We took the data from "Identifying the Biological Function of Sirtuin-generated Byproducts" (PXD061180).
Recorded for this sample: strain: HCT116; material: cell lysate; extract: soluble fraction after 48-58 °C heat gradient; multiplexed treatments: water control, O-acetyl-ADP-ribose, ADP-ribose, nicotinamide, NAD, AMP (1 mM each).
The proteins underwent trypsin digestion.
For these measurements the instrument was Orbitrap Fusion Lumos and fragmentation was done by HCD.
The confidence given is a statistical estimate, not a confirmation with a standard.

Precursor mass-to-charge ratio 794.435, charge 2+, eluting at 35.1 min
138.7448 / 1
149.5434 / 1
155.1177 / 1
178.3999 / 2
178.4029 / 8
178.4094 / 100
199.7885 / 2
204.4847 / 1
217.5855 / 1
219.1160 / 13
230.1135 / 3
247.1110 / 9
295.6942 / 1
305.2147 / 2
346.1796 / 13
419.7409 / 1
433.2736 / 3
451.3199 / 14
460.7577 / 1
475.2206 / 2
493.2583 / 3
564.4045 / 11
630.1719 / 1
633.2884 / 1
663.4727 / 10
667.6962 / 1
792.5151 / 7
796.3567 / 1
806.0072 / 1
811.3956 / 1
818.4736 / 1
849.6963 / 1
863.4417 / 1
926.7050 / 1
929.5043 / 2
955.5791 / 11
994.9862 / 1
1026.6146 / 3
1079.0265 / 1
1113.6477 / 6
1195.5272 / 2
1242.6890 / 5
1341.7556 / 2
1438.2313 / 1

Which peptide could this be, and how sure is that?
M(+15.99)VVESAYEVIK(+304.21)
How sure: confident, 99%

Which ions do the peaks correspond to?
| m/z | ion |
|---|---|
| 219.12 | a2 |
| 247.11 | b2 |
| 305.21 | whole tag |
| 346.18 | b3 |
| 451.32 | y1 |
| 475.22 | b4 |
| 564.40 | y2 |
| 633.29 | b6 |
| 663.47 | y3 |
| 792.52 | y4 |
| 796.36 | b7 |
| 955.58 | y5 |
| 1026.61 | y6 |
| 1113.65 | y7 |
| 1242.69 | y8 |
| 1341.76 | y9 |

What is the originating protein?
L-lactate dehydrogenase B chain (LDHB, P07195), residues 234 to 244.

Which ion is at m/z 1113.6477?
The signal at m/z 1113.6477 corresponds to y7, namely the last 7 residues (SAYEVIK), charge 1+.

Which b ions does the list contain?
b2, b3, b4, b6 and b7.